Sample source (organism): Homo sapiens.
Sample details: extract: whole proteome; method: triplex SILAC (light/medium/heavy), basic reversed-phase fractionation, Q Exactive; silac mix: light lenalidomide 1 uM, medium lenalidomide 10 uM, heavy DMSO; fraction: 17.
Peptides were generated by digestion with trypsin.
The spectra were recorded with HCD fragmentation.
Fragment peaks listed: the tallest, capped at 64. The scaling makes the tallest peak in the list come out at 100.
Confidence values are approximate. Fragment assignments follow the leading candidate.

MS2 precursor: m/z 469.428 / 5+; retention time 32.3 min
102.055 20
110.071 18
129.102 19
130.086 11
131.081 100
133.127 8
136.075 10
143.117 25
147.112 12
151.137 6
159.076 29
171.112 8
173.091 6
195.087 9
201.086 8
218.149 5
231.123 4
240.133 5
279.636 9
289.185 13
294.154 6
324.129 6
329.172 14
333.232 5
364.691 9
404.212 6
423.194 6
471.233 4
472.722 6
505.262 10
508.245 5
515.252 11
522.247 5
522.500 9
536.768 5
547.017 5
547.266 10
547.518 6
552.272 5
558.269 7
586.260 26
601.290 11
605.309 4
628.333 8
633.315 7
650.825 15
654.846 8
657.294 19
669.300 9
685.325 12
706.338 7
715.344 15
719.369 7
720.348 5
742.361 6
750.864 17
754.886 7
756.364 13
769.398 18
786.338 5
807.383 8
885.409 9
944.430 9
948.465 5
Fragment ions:
147.112  y1 +K
218.149  y2 +A
289.185  y3 +A
404.212  y4 +D
505.262  y5 +T
633.315  y6 +Q
720.348  y7 +S
807.383  y8 +S
944.430  y9 +H
472.722  y9^2
536.768  y10^2 +K
601.290  y11^2 +E
650.825  y12^2 +V
715.344  y13^2 +E
750.864  y14^2 +A
159.076  b2 +SA
129.102  y1-H2O
130.086  y1-NH3
706.338  y13-H2O^2
240.133  b3-H2O
131.081  a2
143.117  internal-AV-CO
171.112  internal-AV
173.091  internal-AE-CO
195.087  internal-GH
201.086  internal-AE
294.154  internal-VGH
324.129  internal-GHE
423.194  internal-VGHE
102.055  imm(E)
110.071  imm(H)
136.075  imm(Y)
Potential peptides:
1. SAVGHEYVAEVEKHSSQTDAAK (0.99)
PTMs: none
Chemical formula: C99H155N29O37
Source protein: Hematopoietic lineage cell-specific protein (HCLS1, P14317)
Neutral mass: 2342.104 Da